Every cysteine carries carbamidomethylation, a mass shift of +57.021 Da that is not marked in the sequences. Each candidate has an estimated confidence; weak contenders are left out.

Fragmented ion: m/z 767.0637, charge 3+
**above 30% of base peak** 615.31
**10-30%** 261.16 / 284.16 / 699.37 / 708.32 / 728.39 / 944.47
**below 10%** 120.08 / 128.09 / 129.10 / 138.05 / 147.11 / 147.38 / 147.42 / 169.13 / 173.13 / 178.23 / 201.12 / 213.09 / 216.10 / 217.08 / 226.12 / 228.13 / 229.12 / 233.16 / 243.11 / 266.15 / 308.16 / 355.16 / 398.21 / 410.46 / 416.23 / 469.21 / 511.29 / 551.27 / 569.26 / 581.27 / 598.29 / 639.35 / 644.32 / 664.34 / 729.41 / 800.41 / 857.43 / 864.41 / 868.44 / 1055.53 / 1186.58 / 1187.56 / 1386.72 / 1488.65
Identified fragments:
- 147.11: y1 +K
- 261.16: y2 +N
- 615.31: y5 +PQE
- 308.16: y5^2+
- 728.39: y6 +I
- 857.43: y7 +E
- 944.47: y8 +S
- 1186.58: y10 +NQ
- 129.10: y1-H2O
- 598.29: y5-NH3
- 284.16: b3-H2O
- 398.21: b4-H2O
- 699.37: b7-H2O
- 173.13: internal-SL-CO
- 201.12: internal-SL
- 216.10: internal-NT
- 217.08: internal-SE
- 226.12: internal-PQ
- 228.13: internal-IN
- 243.11: internal-NQ
- 355.16: internal-PQE
- 511.29: internal-PVSIN
- 639.35: internal-PVSINQ
Shortlist: {"STINTSLPVSINQSEIPQENK": 0.90}
Mods: none
Error: -0.5 ppm
Share of listed intensity explained: 68%
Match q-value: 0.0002
Protein: Uncharacterized protein LOC113504835 isoform X1 (LOC113504835, A0A7E5WR35)

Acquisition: The study's record names Spodoptera frugiperda and Trichoplusia ni. Sample details: strain: High Five; material: cells; extract: tryptic peptides, high pH reversed-phase prefractionated; method: MaxQuant Andromeda peak list, HCD FTMS. Proteins were proteolysed with trypsin. Fragments with a clear isotope pattern were recalculated as singly charged ions.